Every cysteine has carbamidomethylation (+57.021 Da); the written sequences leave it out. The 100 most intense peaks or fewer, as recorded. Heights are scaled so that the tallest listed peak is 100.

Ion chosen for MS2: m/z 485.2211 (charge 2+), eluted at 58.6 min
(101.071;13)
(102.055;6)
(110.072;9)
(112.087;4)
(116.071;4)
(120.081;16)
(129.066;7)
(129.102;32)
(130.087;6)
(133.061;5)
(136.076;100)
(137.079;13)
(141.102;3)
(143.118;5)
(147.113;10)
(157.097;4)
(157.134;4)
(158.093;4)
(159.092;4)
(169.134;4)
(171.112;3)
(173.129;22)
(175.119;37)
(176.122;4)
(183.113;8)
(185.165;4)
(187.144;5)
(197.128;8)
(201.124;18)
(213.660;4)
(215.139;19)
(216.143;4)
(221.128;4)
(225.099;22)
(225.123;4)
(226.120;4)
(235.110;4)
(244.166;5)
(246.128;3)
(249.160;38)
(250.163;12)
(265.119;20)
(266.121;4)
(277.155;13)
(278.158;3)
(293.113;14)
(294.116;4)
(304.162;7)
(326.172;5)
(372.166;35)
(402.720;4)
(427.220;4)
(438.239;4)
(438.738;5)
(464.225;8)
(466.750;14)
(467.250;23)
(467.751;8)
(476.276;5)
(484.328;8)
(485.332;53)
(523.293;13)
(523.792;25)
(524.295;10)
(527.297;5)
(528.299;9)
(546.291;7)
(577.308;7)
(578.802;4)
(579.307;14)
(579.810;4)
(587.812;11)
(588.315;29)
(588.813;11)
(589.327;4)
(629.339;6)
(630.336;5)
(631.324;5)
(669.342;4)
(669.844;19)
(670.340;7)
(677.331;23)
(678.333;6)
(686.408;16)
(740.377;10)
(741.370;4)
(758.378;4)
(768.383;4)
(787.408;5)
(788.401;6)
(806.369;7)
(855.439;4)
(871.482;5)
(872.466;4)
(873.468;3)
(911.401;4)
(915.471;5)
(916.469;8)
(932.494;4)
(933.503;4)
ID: YEMLEER
Reliability: strong, 95%
Alternative assignments: none
Mods: none | Precursor error: +0.3 ppm | Matched intensity: 25% | Cleavages seen: 5 of 6 | Protein match: Uncharacterized protein (DPMN_073948, A0A9D4BMU9) | Position in protein: 3764-3770 | Neutral mass: 968.428 Da | Order not shown by the fragments: L4-E5
Ions assigned: 102.055 is immonium E | 112.087 is immonium R-NH3 | 136.076 is immonium Y | 137.079 is immonium Y isotope | 158.093 is y1-NH3 | 175.119 is y1 | 176.122 is y1 isotope | 265.119 is a2 | 266.121 is a2 isotope | 293.113 is b2 | 294.116 is b2 isotope | 304.162 is y2 | 546.291 is y4 | 677.331 is y5 | 678.333 is y5 isotope | 806.369 is y6

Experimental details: The biological material was derived from Dreissena rostriformis bugensis. Recorded for this sample: material: digestive gland. Digestion of the proteins employed trypsin. MS instrument: Q Exactive HF-X.